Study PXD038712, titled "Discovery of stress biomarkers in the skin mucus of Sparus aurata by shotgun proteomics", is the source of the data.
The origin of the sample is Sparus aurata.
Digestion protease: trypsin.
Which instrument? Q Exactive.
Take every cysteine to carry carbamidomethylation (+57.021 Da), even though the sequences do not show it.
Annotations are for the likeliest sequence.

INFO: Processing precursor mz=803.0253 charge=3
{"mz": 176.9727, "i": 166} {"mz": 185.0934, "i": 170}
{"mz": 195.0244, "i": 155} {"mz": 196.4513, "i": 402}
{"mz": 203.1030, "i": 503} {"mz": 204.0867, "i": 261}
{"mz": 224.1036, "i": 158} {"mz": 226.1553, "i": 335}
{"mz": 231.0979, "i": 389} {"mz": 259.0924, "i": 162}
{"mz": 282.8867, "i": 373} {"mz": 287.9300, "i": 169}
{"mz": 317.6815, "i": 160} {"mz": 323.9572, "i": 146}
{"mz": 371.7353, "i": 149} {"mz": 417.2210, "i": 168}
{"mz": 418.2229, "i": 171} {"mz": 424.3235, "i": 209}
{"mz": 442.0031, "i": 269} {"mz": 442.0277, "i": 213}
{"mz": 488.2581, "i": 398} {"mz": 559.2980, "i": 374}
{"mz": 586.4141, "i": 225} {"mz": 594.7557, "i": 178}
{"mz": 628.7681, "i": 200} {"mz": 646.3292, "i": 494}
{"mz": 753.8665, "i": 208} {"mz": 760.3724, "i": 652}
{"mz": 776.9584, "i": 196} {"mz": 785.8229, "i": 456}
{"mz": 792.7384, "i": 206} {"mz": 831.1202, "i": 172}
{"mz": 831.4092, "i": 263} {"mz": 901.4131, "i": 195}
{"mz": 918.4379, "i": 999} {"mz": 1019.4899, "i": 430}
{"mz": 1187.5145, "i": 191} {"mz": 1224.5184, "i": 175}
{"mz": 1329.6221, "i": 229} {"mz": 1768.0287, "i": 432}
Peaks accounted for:
417.2210: y(3) +QNR
488.2581: y(4) +A
559.2980: y(5) +A
646.3292: y(6) +S
760.3724: y(7) +N
831.4092: y(8) +A
918.4379: y(9) +S
1019.4899: y(10) +T
231.0979: b(2) +TE
1187.5145: b(11)
901.4131: y(9)-17
203.1030: a(2)
226.1553: int. PK
259.0924: int. EE
Interpretation: TEPKEEEESGANSTSANSAAQNR (90%)
Monoisotopic mass: 2406.0531 Da
Error: +0.4 ppm
Intensity explained: 49%
Source protein: histone acetyltransferase (CREBBP, A0A671Y9V5)
Position in protein: 1006-1028
Residues the ladder does not order: T1-E2, P3-A11, N12-S13, Q21-R23